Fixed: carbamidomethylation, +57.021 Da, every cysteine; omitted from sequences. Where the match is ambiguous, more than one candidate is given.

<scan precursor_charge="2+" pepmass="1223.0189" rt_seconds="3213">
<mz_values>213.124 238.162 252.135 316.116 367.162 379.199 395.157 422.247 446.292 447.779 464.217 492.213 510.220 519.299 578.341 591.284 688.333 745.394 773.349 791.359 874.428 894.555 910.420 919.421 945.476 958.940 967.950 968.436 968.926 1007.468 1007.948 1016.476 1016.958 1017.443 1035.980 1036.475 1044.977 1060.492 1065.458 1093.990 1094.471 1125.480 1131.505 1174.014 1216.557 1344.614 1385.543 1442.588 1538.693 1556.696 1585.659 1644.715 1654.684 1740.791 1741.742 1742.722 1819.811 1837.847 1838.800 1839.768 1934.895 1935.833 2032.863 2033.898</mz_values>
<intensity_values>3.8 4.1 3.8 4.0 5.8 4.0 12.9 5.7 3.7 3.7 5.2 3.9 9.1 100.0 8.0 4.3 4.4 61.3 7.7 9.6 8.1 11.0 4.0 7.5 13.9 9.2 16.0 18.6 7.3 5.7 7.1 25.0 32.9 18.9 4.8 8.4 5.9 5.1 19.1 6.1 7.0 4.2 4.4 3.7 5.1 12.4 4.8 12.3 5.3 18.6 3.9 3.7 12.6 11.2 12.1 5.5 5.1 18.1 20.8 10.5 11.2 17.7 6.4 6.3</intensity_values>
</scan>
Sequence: EEGPPPPSPDGASS[Phospho]DAEPEPPSGR[Label:13C(6)], about even; else EEGPPPPSPDGAS[Phospho]SDAEPEPPSGR[Label:13C(6)], about even
Too few site-determining ions to place the modification firmly.
From protein: Structural maintenance of chromosomes protein 4 (SMC4, Q9NTJ3)
Residues: 15-38
Protein's organism: Homo sapiens
Marked peaks (best match):
238.162 → y2
252.135 → GPP internal
316.116 → b3
379.199 → PPPS internal
395.157 → b4-H2O
422.247 → y4
492.213 → b5-H2O
510.220 → b5
519.299 → y5
745.394 → y7
773.349 → b8-H2O
791.359 → b8
874.428 → y8
919.421 → y19-H3PO4++
945.476 → y9
967.950 → y20-H3PO4++
1007.948 → y20-H2O++
1016.476 → y21-H3PO4++
1044.977 → y22-H3PO4++
1060.492 → y10
1065.458 → y21++
1093.990 → y22++
1131.505 → b12
1174.014 → precursor-H3PO4++
1216.557 → y12-H3PO4
1344.614 → y14-H3PO4
1385.543 → b14
1442.588 → y14
1556.696 → y16-H3PO4
1654.684 → y16
1740.791 → y18-H3PO4
1837.847 → y19-H3PO4
1934.895 → y20-H3PO4
1935.833 → y19
2032.863 → y20

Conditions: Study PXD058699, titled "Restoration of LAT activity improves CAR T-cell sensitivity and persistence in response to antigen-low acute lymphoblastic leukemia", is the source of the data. Sample: Homo sapiens. Sample conditions: strain: Jurkat (CD22BBz CAR clone) co-incubated with NALM6; material: cells; time: 15 min co-incubation; extract: phosphopeptides (TiO2 and Fe-NTA enrichment); fraction: high pH fraction 6. Proteins were subjected to digestion with trypsin. MS2 spectra: HCD, acquired on Q Exactive HF-X.